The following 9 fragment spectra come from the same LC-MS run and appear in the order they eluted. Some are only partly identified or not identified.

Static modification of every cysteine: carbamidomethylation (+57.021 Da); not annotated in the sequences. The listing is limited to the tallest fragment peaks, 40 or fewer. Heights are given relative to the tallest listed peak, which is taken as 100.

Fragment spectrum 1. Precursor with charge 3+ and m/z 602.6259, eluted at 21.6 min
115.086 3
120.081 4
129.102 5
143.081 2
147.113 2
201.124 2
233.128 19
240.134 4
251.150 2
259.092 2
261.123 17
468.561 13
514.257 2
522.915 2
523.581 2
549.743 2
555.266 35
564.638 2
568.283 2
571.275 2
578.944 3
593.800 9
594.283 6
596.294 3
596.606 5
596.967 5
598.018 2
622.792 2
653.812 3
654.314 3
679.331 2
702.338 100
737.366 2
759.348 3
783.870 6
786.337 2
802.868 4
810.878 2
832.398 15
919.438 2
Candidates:
1. AAPYPGSGGGSEVKCVGGR: 90%
Chemical formula: C75H120N24O26S
Labelled peaks:
| m/z | ion |
|---|---|
| 653.812 | y14++ |
| 702.338 | y15++ |
| 783.870 | y16++ |
| 522.915 | y16+++ |
| 832.398 | y17++ |
| 555.266 | y17+++ |
| 578.944 | y18+++ |
| 143.081 | b2 |
| 240.134 | b3 |
| 115.086 | a2 |
| 233.128 | internal-PY-CO |
| 261.123 | internal-PY |
| 654.314 | y14++ M+1 |

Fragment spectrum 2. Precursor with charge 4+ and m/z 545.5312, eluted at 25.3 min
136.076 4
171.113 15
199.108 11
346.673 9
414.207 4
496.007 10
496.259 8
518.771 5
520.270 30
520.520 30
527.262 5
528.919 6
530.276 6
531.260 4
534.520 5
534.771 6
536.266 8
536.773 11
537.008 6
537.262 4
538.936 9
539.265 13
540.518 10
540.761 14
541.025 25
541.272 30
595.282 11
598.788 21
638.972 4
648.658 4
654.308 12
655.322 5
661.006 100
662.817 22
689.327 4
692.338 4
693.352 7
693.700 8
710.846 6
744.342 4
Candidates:
1. TPPYQVHISHQEARGPSFK: 60%
2. another sequence or form: 40%
Labelled peaks:
| m/z | ion |
|---|---|
| 661.006 | y17+++ |
| 496.007 | y17++++ |
| 693.352 | y18+++ |
| 520.270 | y18++++ |
| 199.108 | b2 |
| 171.113 | a2 |
| 541.025 | prec-H2O++++ |
| 541.272 | prec-NH3++++ |
| 414.207 | internal-EARG |
| 136.076 | imm. Y |
| 496.259 | y17++++ M+1 |
| 520.520 | y18++++ M+1 |

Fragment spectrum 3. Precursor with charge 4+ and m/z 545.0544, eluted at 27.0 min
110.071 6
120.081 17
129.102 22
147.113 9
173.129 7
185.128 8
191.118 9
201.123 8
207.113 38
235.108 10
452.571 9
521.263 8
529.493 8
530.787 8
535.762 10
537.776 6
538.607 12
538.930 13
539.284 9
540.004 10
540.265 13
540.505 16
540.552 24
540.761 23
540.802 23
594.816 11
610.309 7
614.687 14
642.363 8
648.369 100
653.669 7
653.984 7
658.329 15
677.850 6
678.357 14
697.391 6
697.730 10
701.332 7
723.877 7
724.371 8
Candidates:
1. SFTLRSALIQHRPVHTGEK: 90%
Chemical formula: C96H157N31O27
Labelled peaks:
| m/z | ion |
|---|---|
| 147.113 | y1 |
| 530.787 | y9++ |
| 594.816 | y10++ |
| 614.687 | y16+++ |
| 648.369 | y17+++ |
| 697.391 | y18+++ |
| 235.108 | b2 |
| 129.102 | y1-H2O |
| 207.113 | a2 |
| 540.552 | prec-H2O++++ |
| 540.802 | prec-NH3++++ |
| 185.128 | internal-AL |
| 110.071 | imm. H |
| 120.081 | imm. F |
| 697.730 | y18+++ M+1 |

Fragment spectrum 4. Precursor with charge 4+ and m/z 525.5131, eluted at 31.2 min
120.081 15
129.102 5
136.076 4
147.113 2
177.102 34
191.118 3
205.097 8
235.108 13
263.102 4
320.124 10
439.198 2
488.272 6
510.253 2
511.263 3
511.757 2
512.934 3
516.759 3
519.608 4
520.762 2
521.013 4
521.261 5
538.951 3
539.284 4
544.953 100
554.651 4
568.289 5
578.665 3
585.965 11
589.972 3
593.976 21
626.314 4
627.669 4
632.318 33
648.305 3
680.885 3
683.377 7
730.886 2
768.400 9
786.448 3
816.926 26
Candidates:
1. GFDFPGSARIHEGTHTLEK: 90%
Chemical formula: C93H139N27O29
Labelled peaks:
| m/z | ion |
|---|---|
| 147.113 | y1 |
| 768.400 | y14++ |
| 816.926 | y15++ |
| 544.953 | y15+++ |
| 593.976 | y16+++ |
| 632.318 | y17+++ |
| 205.097 | b2 |
| 320.124 | b3 |
| 129.102 | y1-H2O |
| 730.886 | y13-H2O++ |
| 177.102 | a2 |
| 521.013 | prec-H2O++++ |
| 521.261 | prec-NH3++++ |
| 235.108 | internal-FD-CO |
| 263.102 | internal-FD |
| 120.081 | imm. F |

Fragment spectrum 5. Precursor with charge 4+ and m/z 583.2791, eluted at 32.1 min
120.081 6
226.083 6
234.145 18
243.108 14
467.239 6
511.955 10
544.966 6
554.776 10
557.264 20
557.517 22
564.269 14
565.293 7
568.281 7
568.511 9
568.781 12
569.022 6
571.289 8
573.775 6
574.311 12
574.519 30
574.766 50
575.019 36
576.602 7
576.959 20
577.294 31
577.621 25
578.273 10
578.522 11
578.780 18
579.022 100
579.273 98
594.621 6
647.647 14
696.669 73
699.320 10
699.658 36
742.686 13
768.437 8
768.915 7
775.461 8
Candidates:
1. NQFHAVVHLYRDGEDWESK: 90%
Chemical formula: C104H148N30O32
Labelled peaks:
| m/z | ion |
|---|---|
| 234.145 | y2 |
| 699.320 | y11++ |
| 647.647 | y16+++ |
| 696.669 | y17+++ |
| 243.108 | b2 |
| 467.239 | b8++ |
| 594.621 | b15+++ |
| 699.658 | b17+++ |
| 226.083 | b2-NH3 |
| 578.780 | prec-H2O++++ |
| 579.022 | prec-NH3++++ |
| 120.081 | imm. F |
| 579.273 | prec-NH3++++ M+1 |

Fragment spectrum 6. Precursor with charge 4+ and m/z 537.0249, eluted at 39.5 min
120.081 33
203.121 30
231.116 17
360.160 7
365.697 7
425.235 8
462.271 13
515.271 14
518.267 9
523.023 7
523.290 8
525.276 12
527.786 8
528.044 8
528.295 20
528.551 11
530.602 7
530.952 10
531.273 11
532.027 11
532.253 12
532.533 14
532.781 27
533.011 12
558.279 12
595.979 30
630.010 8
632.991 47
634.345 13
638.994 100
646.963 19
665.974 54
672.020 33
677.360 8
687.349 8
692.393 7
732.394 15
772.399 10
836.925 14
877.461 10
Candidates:
1. MVELEGLTGHIEFNSKGQR: 90%
Chemical formula: C92H149N27O30S
Labelled peaks:
| m/z | ion |
|---|---|
| 687.349 | y12++ |
| 515.271 | y14+++ |
| 836.925 | y15++ |
| 595.979 | y16+++ |
| 638.994 | y17+++ |
| 672.020 | y18+++ |
| 231.116 | b2 |
| 360.160 | b3 |
| 531.273 | y9-NH3++ |
| 203.121 | a2 |
| 120.081 | imm. F |

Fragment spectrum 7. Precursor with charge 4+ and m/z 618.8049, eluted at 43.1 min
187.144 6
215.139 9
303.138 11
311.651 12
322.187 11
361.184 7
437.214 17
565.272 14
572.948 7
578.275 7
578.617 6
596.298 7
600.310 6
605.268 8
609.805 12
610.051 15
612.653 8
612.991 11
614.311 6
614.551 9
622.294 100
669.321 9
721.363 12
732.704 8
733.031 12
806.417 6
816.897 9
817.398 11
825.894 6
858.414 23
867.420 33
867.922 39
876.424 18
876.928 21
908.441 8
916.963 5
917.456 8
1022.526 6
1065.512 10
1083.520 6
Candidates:
1. EFYRPYNIKFYETVGQDFR: 90%
Chemical formula: C117H162N28O32
Labelled peaks:
| m/z | ion |
|---|---|
| 322.187 | y2 |
| 437.214 | y3 |
| 565.272 | y4 |
| 622.294 | y5 |
| 311.651 | y5++ |
| 721.363 | y6 |
| 361.184 | y6++ |
| 732.704 | y17+++ |
| 1083.520 | b8 |
| 825.894 | b12++ |
| 876.424 | b13++ |
| 605.268 | y5-NH3 |
| 303.138 | y5-NH3++ |
| 578.275 | b4-H2O |
| 1065.512 | b8-H2O |
| 816.897 | b12-H2O++ |
| 867.420 | b13-H2O++ |
| 614.551 | prec-NH3++++ |
| 817.398 | b12-H2O++ M+1 |
| 867.922 | b13-H2O++ M+1 |
| 876.928 | b13++ M+1 |

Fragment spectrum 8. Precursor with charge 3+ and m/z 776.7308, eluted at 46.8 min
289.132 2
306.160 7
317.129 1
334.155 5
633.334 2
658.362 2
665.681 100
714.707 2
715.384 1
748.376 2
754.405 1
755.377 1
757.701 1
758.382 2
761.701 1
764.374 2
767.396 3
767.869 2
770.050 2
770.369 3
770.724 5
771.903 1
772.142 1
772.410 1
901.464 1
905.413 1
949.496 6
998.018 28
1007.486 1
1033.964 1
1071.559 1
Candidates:
1. WFPPEELNGPSPIYQLERR: 90%
Chemical formula: C108H158N28O30
Labelled peaks:
| m/z | ion |
|---|---|
| 658.362 | y11++ |
| 715.384 | y12++ |
| 949.496 | y16++ |
| 633.334 | y16+++ |
| 998.018 | y17++ |
| 665.681 | y17+++ |
| 1071.559 | y18++ |
| 714.707 | y18+++ |
| 334.155 | b2 |
| 306.160 | a2 |
| 770.724 | prec-H2O+++ |

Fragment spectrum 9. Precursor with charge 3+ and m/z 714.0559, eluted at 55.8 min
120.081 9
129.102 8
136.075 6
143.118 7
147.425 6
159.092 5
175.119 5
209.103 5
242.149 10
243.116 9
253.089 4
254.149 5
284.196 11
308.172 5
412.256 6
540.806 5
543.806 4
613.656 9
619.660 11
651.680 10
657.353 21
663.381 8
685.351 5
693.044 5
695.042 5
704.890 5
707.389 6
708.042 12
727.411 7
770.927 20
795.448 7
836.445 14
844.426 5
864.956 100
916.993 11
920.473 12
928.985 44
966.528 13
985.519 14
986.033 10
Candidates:
1. GLLQGMSQALQTLEPLRER: 90%
Chemical formula: C91H158N28O29S
Labelled peaks:
| m/z | ion |
|---|---|
| 175.119 | y1 |
| 663.381 | y11++ |
| 727.411 | y12++ |
| 770.927 | y13++ |
| 836.445 | y14++ |
| 864.956 | y15++ |
| 928.985 | y16++ |
| 619.660 | y16+++ |
| 985.519 | y17++ |
| 657.353 | y17+++ |
| 284.196 | b3 |
| 412.256 | b4 |
| 920.473 | y16-NH3++ |
| 143.118 | a2 |
| 242.149 | internal-LQ |

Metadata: Sample details: run type: standard. Fragmentation method: HCD. Sample: chemically synthesised peptides.